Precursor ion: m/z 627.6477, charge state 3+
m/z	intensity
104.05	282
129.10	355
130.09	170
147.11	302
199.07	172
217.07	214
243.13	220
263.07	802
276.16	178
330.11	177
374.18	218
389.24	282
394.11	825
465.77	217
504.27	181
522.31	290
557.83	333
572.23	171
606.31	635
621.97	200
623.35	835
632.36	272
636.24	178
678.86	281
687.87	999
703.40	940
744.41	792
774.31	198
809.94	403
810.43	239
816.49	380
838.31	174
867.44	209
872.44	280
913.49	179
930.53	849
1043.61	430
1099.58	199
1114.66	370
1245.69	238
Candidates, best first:
  M[Oxidation]DMLEMALNIAKDIEK | 99%
Modifications: oxidation on M1 | Elemental formula: C79H137N19O27S3 | Calculated mass: 1879.9093 Da
Interpreted peaks: 147.11 y1; 276.16 y2; 389.24 y3; 504.27 y4; 632.36 y5; 703.40 y6; 816.49 y7; 930.53 y8; 465.77 y8 2+; 1043.61 y9; 522.31 y9 2+; 1114.66 y10; 557.83 y10 2+; 1245.69 y11; 623.35 y11 2+; 687.87 y12 2+; 744.41 y13 2+; 809.94 y14 2+; 867.44 y15 2+; 263.07 b2; 394.11 b3; 636.24 b5; 838.31 b7; 129.10 y1-H2O; 130.09 y1-NH3; 913.49 y8-NH3; 678.86 y12-H2O 2+; 199.07 b2-CH4SO; 330.11 b3-CH4SO; 774.31 b7-CH4SO; 606.31 precursor-CH4SO 3+; 621.97 precursor-NH3 3+; 243.13 int(LE); 374.18 int(MLE); 104.05 immonium M

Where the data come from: The study's record names Nitratidesulfovibrio vulgaris str. Hildenborough and Methanococcus maripaludis S2. The sample: treatment: monoculture; material: whole cells; medium: CCMA medium, anaerobic, 37 °C; time: stationary phase. Protease for the digest: trypsin. Mass spectrometer: Orbitrap Exploris 480. Fragmentation method: HCD.